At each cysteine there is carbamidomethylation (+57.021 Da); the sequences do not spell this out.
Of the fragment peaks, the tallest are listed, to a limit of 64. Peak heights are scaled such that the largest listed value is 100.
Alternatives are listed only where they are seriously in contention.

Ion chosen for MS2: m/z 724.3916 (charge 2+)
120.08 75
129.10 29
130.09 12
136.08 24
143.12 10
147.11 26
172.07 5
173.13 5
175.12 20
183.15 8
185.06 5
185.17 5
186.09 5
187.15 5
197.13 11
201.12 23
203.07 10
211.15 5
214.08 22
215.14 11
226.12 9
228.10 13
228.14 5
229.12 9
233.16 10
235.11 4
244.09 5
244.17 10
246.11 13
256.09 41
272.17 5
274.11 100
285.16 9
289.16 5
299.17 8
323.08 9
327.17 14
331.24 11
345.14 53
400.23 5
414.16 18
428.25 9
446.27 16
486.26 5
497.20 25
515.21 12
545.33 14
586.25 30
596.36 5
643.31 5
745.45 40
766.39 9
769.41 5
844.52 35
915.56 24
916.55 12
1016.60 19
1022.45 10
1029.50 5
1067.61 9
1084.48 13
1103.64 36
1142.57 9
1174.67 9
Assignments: 147.11: y1 +K | 331.24: y3 +AI | 446.27: y4 +D | 545.33: y5 +V | 745.45: y7 +SI | 844.52: y8 +V | 915.56: y9 +A | 1016.60: y10 +T | 1103.64: y11 +S | 1174.67: y12 +A | 203.07: b2 +[+27.9949]-SS | 274.11: b3 +A | 345.14: b4 +A | 129.10: y1-H2O | 130.09: y1-NH3 | 428.25: y4-H2O | 185.06: b2-H2O | 256.09: b3-H2O | 414.16: b5-H2O | 515.21: b6-H2O | 586.25: b7-H2O | 246.11: a3 | 173.13: internal SI-CO | 201.12: internal SI
Putative peptide: [+27.9949]-SSAASTAVSIVDAIK
Assignment confidence: low, 55%
Alternative assignments: S[+27.9949]SAASTAVSIVDAIK (very low, 15%); SS[+27.9949]AASTAVSIVDAIK (very low, 15%)

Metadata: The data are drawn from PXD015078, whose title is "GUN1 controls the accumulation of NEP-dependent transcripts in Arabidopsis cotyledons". The sample material stems from Arabidopsis thaliana. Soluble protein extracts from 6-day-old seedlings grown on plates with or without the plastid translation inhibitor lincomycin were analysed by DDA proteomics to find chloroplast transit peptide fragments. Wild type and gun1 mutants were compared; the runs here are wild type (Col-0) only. Sample conditions: strain: Col-0; genotype: wild type; material: seedlings (cotyledons); treatment: lincomycin; time: 6 days after sowing; extract: soluble protein fraction. The enzyme used for digestion was trypsin. Spectra from Q Exactive.